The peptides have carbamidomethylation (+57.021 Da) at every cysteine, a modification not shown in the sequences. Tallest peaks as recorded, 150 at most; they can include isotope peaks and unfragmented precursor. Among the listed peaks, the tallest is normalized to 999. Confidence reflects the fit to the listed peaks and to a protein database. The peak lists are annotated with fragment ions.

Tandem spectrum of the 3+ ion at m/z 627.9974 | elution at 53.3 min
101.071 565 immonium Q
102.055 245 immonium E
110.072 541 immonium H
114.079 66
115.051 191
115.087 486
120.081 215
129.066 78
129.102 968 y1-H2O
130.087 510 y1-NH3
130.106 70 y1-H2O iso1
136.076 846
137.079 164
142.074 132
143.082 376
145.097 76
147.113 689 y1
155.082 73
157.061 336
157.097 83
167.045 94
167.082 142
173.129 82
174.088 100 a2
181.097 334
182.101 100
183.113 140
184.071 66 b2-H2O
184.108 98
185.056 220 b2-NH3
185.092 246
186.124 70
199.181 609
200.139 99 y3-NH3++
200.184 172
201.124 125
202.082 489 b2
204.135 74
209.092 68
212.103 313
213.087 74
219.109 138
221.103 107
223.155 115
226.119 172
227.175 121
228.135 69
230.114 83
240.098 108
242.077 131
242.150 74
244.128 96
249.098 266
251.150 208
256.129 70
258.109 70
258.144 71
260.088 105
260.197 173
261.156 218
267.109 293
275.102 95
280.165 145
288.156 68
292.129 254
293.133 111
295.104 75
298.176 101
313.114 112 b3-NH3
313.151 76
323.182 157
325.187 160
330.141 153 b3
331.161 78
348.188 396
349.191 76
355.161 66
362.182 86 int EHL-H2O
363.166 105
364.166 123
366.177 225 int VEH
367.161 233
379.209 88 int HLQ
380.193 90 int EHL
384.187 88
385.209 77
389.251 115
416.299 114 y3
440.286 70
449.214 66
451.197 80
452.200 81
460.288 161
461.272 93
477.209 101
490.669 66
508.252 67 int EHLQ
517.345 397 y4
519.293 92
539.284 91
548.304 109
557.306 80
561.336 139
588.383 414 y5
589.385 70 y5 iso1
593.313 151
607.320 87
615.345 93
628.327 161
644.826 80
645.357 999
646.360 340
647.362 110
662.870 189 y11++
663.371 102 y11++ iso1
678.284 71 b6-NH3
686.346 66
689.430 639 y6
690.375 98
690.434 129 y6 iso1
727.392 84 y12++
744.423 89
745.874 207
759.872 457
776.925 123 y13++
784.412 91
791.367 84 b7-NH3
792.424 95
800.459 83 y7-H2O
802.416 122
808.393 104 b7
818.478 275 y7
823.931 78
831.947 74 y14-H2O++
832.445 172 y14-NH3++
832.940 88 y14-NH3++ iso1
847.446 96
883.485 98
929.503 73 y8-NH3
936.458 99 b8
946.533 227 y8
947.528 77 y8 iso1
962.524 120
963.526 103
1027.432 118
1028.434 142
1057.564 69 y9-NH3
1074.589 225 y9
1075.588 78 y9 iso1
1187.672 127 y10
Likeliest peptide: SNQVEHLQQETATLRK (0.99)
Chemical formula: C78H132N26O28
Precursor error: -0.0 ppm
Explained intensity: 37%
Protein match: Golgin subfamily A member 3 (Golga3, P55937)
Location: 817-832
Observed mass: 1880.970 Da

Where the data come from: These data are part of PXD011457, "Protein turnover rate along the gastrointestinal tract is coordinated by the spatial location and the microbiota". Sampled organism(s): Mus musculus. The study measures protein turnover and expression of intestinal epithelial cell proteins in mice by in vivo stable isotope labelling over time. Five intestinal segments are compared, and germ-free mice are compared with conventionally raised mice. Peptides were produced with trypsin as the protease. Acquired with HCD fragmentation.